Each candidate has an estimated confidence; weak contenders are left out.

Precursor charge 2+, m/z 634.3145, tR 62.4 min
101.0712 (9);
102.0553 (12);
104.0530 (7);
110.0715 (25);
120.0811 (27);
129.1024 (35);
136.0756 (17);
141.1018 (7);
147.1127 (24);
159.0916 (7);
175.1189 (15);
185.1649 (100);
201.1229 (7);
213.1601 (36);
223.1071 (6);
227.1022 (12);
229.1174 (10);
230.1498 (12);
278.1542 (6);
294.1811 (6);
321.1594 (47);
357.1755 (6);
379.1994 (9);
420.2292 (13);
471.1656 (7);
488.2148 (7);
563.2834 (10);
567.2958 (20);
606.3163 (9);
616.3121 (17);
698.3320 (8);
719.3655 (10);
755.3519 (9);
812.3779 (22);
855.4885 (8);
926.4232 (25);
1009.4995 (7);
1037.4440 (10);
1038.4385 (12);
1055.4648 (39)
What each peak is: 102.0553 (immonium E); 104.0530 (immonium M); 120.0811 (immonium F); 129.1024 (y1-H2O); 147.1127 (y1); 185.1649 (a2); 201.1229 (int(VE-CO)); 213.1601 (b2); 229.1174 (int(VE)); 321.1594 (y2); 420.2292 (y3); 567.2958 (y4); 698.3320 (y5); 755.3519 (y6); 812.3779 (y7); 926.4232 (y8); 1038.4385 (y9-NH3); 1055.4648 (y9)
Putative IDs:
1. LVENGGMFVC(pam)K	90%
Mods: propionamide on C10; Error: +3.5 ppm; Explained intensity: 67%; Bond coverage: 9 of 10; Measured neutral mass: 1266.614 Da; Residues whose order the peaks leave open: L1-V2

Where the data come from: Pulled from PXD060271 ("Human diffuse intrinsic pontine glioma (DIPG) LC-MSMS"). In terms of species, the sample is from Homo sapiens. Recorded for this sample: material: cells; extract: anti-Flag immunoprecipitation. Proteins were digested with trypsin. Fragmentation: HCD; instrument: Q Exactive HF.